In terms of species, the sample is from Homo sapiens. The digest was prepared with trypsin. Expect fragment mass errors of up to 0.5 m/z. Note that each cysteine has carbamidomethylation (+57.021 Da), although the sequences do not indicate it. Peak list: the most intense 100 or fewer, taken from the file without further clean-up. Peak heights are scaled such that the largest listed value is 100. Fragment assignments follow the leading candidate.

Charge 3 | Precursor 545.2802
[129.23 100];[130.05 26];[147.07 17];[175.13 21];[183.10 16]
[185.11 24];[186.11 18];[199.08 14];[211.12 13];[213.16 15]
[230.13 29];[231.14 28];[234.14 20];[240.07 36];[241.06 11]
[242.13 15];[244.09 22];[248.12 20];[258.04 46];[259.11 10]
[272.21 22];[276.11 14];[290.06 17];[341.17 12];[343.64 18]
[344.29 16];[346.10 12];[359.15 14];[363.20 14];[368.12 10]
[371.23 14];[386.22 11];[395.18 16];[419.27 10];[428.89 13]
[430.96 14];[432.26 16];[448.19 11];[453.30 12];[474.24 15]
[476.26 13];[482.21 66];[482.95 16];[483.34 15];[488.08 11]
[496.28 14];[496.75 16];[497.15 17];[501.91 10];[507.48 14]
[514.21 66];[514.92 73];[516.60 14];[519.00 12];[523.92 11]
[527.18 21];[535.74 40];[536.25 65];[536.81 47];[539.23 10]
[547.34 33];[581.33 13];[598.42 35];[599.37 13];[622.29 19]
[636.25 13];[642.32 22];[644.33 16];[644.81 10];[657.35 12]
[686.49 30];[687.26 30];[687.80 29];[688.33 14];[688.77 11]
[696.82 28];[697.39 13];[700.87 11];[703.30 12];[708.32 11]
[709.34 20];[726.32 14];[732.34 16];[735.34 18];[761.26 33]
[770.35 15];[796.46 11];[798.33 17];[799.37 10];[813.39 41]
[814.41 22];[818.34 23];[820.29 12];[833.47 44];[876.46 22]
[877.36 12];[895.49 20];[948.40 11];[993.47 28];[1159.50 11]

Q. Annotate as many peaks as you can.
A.
  147.07 y1+
  248.12 y2+
  474.24 y4+
  496.75 y8++
  258.04 b2+
  371.23 b3+
  514.21 b4+
  642.32 b5+
  395.18 b6++
  240.07 b2-H2O+
  230.13 a2+ or y2-H2O+

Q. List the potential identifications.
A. KELE[+14.0157]QM[+15.9949]CNPIITK
Est. probability: 90%